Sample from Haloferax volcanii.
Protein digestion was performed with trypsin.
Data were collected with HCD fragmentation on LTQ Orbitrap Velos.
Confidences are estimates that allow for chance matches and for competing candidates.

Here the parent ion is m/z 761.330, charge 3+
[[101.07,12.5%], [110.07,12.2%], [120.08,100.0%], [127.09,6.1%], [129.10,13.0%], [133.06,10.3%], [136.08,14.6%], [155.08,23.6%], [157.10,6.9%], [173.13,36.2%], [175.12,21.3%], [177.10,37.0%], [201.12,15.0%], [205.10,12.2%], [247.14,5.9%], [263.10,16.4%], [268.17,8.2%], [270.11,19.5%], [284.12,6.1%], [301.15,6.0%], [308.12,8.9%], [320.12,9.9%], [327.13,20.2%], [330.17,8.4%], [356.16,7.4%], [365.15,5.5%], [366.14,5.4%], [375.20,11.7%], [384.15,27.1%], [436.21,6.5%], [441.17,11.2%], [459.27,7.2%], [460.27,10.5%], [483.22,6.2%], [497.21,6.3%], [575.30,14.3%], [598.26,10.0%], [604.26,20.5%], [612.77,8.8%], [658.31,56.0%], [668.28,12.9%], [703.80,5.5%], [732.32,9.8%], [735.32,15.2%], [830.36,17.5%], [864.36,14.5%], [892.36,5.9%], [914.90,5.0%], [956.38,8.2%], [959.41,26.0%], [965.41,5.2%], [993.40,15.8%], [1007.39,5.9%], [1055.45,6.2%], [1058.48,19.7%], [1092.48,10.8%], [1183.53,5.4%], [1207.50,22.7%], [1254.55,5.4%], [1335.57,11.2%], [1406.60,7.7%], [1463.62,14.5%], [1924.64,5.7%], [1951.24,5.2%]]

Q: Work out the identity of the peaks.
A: y1 at 133.06; b2 at 201.12; b3 at 330.17; b5 at 598.26; b6 at 735.32; b7 at 864.36; b8 at 993.40; b8++ at 497.21; b9 at 1092.48; b10 at 1207.50; b10++ at 604.26; b11 at 1335.57; b11++ at 668.28; b12 at 1406.60; b12++ at 703.80; b13 at 1463.62; b13++ at 732.32; y2-NH3 at 263.10; y3-NH3 at 320.12; a2 at 173.13; a8 at 965.41; int(GP-CO) at 127.09; int(VG-CO) at 129.10; int(GP) at 155.08; int(VG) at 157.10; int(GF-CO) at 177.10; int(GF) at 205.10; int(PGD) at 270.11; int(GPGD) at 327.13; int(PGDN) at 384.15; int(PGDNV) at 483.22; imm Q at 101.07; imm H at 110.07; imm F at 120.08

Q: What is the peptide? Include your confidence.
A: TVEMHHEEVDQAGPGDNVGFN
Certainty: 0.99

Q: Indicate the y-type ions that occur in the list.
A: y1.

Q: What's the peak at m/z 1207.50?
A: Peak m/z 1207.50 -> b10: the first 10 residues (TVEMHHEEVD), charge 1+.

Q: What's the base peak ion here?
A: The ion at m/z 120.08 is imm F, corresponding to the immonium ion of phenylalanine.

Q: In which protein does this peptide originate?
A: Elongation factor 1-alpha (tuf, A0A6C0USX6), residues 269 to 289; the same sequence is also encoded elsewhere (other genes: 1).